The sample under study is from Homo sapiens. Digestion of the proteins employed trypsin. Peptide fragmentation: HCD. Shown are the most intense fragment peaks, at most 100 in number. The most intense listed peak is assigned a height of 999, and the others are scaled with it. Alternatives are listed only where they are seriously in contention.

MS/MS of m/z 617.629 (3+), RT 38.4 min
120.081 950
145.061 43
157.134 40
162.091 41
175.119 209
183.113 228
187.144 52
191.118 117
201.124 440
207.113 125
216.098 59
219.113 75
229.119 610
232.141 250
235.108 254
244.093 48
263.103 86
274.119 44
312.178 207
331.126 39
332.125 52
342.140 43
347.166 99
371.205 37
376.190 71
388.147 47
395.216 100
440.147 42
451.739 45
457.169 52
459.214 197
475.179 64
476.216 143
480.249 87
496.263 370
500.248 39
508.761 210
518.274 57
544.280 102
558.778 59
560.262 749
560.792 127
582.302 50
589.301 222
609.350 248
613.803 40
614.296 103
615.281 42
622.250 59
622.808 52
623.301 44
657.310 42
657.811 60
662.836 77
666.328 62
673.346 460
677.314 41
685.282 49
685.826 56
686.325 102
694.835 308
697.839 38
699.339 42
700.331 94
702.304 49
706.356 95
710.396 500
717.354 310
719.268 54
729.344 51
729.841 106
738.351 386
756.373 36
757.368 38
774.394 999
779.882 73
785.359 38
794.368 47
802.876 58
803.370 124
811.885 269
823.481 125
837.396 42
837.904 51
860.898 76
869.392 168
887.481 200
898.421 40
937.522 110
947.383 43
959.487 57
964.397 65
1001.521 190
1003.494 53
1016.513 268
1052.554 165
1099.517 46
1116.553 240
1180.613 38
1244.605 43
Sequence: IDFSGSQDNLTITM[Oxidation]HR (confidence 0.99)
Chemical formula: C77H123N23O28S | Theoretical neutral mass: 1849.8629 Da | Share of listed intensity explained: 73% | Organism: Homo sapiens
Ion assignments:
m/z 120.081: F immonium
m/z 145.061: int SG
m/z 175.119: y1
m/z 201.124: a2
m/z 207.113: int FS-CO
m/z 216.098: int SQ
m/z 229.119: b2
m/z 235.108: int FS
m/z 244.093: int QD
m/z 263.103: int DF
m/z 312.178: y2
m/z 331.126: int SQD
m/z 376.190: b3
m/z 388.147: int GSQD
m/z 395.216: y3-CH4SO
m/z 459.214: y3
m/z 496.263: y4-CH4SO
m/z 558.778: y9^2
m/z 560.262: y4
m/z 609.350: y5-CH4SO
m/z 613.803: y10-H2O^2
m/z 614.296: y10-NH3^2
m/z 622.808: y10^2
m/z 657.811: y11-NH3^2
m/z 662.836: y12-CH4SO^2
m/z 666.328: y11^2
m/z 673.346: y5
m/z 685.826: y12-H2O^2
m/z 686.325: y12-NH3^2
m/z 694.835: y12^2
m/z 710.396: y6-CH4SO
m/z 729.344: y13-H2O^2
m/z 729.841: y13-NH3^2
m/z 738.351: y13^2
m/z 757.368: y6-NH3
m/z 774.394: y6
m/z 779.882: y14-CH4SO^2
m/z 802.876: y14-H2O^2
m/z 803.370: y14-NH3^2
m/z 811.885: y14^2
m/z 823.481: y7-CH4SO
m/z 837.396: y15-CH4SO^2
m/z 837.904: y15-CH4SO^2 isotope
m/z 869.392: y15^2
m/z 887.481: y7
m/z 937.522: y8-CH4SO
m/z 947.383: b9-NH3
m/z 964.397: b9
m/z 1001.521: y8
m/z 1052.554: y9-CH4SO
m/z 1099.517: y9-NH3
m/z 1116.553: y9
m/z 1180.613: y10-CH4SO
m/z 1244.605: y10